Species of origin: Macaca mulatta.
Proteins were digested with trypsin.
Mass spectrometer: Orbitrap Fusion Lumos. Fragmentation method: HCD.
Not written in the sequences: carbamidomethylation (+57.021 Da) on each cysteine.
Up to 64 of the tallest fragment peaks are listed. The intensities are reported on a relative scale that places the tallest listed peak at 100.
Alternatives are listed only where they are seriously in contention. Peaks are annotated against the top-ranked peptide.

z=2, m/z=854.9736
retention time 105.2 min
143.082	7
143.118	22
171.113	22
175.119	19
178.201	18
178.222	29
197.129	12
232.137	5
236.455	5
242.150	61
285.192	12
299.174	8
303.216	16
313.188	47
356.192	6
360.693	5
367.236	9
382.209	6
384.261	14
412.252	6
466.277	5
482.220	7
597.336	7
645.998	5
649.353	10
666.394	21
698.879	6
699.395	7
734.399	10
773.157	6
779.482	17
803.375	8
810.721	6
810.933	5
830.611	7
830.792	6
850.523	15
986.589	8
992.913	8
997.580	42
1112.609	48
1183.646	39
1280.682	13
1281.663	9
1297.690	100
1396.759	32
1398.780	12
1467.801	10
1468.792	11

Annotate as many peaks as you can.
175.119 is y1 +R; 303.216 is y2 +K; 466.277 is y3 +Y; 666.394 is y5 +SL; 779.482 is y6 +L; 850.523 is y7 +A; 997.580 is y8 +F; 1112.609 is y9 +D; 1183.646 is y10 +A; 1297.690 is y11 +N; 649.353 is y11²⁺; 1396.759 is y12 +V; 698.879 is y12²⁺; 1467.801 is y13 +A; 734.399 is y13²⁺; 171.113 is b2 +GL; 242.150 is b3 +A; 313.188 is b4 +A; 412.252 is b5 +V; 597.336 is b7 +NA; 143.118 is a2; 285.192 is a4; 384.261 is a5; 143.082 is int. AA; 356.192 is int. AAVN

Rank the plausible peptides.
GLAAVNADFALSLYKR
Match confidence: 0.99

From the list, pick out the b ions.
b2, b3, b4, b5 and b7.

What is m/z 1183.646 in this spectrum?
The peak at m/z 1183.646 belongs to y10, i.e. the last 10 residues (ADFALSLYKR), charge 1+.

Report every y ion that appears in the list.
y1, y2, y3, y5, y6, y7, y8, y9, y10, y11, y12 and y13.

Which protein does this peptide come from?
Corticosteroid-binding globulin (SERPINA6, F7F6V9), residues 38 to 53; the same sequence is also encoded elsewhere (other genes: 1).